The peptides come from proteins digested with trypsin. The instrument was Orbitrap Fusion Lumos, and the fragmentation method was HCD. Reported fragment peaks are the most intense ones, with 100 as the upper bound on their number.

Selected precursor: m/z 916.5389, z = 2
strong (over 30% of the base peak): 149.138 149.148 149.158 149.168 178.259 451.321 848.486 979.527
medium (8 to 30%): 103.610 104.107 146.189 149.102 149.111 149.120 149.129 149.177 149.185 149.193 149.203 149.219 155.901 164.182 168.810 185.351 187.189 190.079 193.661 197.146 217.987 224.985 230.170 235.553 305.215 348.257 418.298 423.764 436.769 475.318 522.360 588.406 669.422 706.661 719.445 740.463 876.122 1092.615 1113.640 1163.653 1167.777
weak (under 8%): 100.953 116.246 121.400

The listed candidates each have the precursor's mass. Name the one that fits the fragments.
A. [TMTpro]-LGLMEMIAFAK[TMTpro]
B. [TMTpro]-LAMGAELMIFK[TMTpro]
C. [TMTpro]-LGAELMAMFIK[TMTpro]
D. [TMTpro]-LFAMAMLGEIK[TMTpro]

A, which is [TMTpro]-LGLMEMIAFAK[TMTpro].

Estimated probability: 0.99
Matched peaks:
  979.527 b(6)
  848.486 b(5)
  451.321 y(1)
  305.215 intact tag
  418.298 b(1)
  1092.615 b(7)
  475.318 b(2)
  719.445 b(4)
  522.360 y(2)
  588.406 b(3)
  1163.653 b(8)
  669.422 y(3)
  740.463 y(4)
  1113.640 y(7)